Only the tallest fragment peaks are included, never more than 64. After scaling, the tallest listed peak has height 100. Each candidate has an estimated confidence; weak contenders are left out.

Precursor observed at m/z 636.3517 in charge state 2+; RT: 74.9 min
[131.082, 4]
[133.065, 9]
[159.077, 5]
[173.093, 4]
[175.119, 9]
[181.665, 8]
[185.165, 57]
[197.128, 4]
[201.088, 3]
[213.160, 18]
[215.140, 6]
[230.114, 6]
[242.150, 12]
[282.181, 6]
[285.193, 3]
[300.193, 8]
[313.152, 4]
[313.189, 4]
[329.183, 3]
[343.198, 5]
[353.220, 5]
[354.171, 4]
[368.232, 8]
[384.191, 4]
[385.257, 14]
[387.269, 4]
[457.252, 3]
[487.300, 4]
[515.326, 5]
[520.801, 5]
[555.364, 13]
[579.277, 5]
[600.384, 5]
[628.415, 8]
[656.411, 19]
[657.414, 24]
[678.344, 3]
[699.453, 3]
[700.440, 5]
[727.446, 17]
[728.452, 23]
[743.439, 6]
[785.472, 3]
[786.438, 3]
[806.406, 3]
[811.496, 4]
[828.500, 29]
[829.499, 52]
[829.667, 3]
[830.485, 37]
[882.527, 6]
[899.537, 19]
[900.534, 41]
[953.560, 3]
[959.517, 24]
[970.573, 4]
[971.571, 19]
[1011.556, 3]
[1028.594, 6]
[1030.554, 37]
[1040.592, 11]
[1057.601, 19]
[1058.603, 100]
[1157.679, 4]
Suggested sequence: AGIAESDLQVIR 99%
Modified residues: none
Formula: C54H94N16O19
Monoisotopic mass: 1270.6881 Da
Error: +0.6 ppm
Matched intensity: 19%
Cleavages seen: 8 of 11
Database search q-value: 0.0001
Source protein: Phosphate ABC transporter substrate-binding protein (Rv1680, O33182)
Residues: 135-146
Organism: Mycobacterium tuberculosis
Order not shown by the fragments: A1-I3, V10-I11
Interpreted peaks:
mz,ion
175.119,y1
387.269,y3
515.326,y4
628.415,y5
743.439,y6
830.485,y7
959.517,y8
1030.554,y9
242.150,b3
313.189,b4
285.193,a4
Likely interfering peptide: LVSAATATGLPLR [z=2] - b2 213.160, b3 300.193, y3 385.257, y5 555.364, y6 656.411, y7 727.446, y8 828.500, y9 899.537, y10 970.573, y11 1057.601

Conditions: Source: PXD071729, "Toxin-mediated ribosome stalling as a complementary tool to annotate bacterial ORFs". Biological source: Mycobacterium tuberculosis H37Rv. Protease used: trypsin. The experiment used Orbitrap Eclipse as its mass spectrometer.